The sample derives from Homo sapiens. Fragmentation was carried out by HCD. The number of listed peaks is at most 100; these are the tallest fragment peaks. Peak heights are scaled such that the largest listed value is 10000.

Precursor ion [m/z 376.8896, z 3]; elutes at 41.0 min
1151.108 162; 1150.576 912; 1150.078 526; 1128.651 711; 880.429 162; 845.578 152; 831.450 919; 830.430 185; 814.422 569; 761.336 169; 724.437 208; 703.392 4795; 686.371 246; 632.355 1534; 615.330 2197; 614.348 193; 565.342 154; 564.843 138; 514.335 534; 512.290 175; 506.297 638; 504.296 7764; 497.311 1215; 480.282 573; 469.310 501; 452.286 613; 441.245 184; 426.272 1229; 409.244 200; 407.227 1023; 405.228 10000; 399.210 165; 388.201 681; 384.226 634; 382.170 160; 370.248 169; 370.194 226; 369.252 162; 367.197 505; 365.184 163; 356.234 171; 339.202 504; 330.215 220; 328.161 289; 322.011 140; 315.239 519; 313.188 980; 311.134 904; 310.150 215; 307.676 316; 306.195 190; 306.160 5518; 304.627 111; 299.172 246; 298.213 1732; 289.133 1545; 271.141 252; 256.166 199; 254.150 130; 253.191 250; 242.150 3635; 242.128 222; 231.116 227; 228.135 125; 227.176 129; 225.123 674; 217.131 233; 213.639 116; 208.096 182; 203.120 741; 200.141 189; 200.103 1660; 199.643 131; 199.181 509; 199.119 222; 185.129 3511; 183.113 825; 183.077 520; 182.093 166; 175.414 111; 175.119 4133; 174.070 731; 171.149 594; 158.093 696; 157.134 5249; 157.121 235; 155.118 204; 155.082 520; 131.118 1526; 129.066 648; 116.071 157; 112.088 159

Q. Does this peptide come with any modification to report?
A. No, nothing to report.

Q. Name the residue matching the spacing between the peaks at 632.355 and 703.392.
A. Observed difference: 71.037. Matching residue: alanine (A). Residue mass: 71.037.

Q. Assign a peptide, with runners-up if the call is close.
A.
- ALLQAQVVMR [firm, 99%]

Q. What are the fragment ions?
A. 112.088 imm. R-NH3, 157.134 a2, 158.093 y1-NH3, 175.119 y1, 185.129 b2, 199.181 internal LL-CO, 200.103 internal QA, 200.141 internal QV-CO, 203.120 y3 2+, 227.176 internal LL, 228.135 internal QV, 231.116 internal VM, 242.150 internal LQ, 289.133 y2-NH3, 298.213 b3, 299.172 internal AQV, 306.160 y2, 313.188 internal LQA, 328.161 internal QAQ, 388.201 y3-NH3, 405.228 y3, 409.244 b4-NH3, 426.272 b4, 441.245 internal LQAQ, 469.310 a5, 480.282 b5-NH3, 497.311 b5, 504.296 y4, 615.330 y5-NH3, 632.355 y5, 686.371 y6-NH3, 703.392 y6, 724.437 b7, 814.422 y7-NH3, 831.450 y7, 1128.651 p